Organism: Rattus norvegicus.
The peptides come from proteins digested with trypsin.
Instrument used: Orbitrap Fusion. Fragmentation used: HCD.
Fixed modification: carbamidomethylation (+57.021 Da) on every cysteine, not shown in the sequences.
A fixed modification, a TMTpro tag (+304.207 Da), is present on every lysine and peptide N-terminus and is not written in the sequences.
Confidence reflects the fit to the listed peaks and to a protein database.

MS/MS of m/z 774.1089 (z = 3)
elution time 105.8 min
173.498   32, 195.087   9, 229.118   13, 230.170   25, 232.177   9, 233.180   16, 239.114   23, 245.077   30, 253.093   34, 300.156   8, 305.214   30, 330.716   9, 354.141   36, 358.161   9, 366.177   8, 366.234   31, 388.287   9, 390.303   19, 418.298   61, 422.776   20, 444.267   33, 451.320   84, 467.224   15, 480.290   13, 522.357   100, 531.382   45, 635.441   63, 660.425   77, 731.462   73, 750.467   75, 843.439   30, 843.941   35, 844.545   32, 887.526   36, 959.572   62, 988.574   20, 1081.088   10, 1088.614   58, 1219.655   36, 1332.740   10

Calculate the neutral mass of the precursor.
Take the m/z, subtract 1.00728, multiply what remains by 3, and you get 2319.305 Da.

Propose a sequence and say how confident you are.
LLEALDEMLTHDIAK
Certainty: very strong

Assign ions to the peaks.
451.32 -> y_1, 522.36 -> y_2, 635.44 -> y_3, 750.47 -> y_4, 887.53 -> y_5, 444.27 -> y_5²⁺, 988.57 -> y_6, 418.30 -> b_1, 531.38 -> b_2, 660.43 -> b_3, 731.46 -> b_4, 844.55 -> b_5, 959.57 -> b_6, 1088.61 -> b_7, 1219.66 -> b_8, 1332.74 -> b_9, 843.44 -> b_12²⁺, 390.30 -> a_1, 229.12 -> int LD, 239.11 -> int TH, 245.08 -> int DE, 253.09 -> int HD, 300.16 -> int ALD, 354.14 -> int THD, 358.16 -> int LDE, 366.18 -> int HDI, 467.22 -> int LTHD, 305.21 -> cleaved tag, 843.94 -> b_12²⁺ isotope

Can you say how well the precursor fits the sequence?
The theoretical m/z is 774.1074, which gives an error of +1.9 ppm.

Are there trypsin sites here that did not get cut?
Missed cleavages: none.

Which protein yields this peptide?
EH domain-containing protein 2 (Ehd2, Q4V8H8), residues 378 to 392.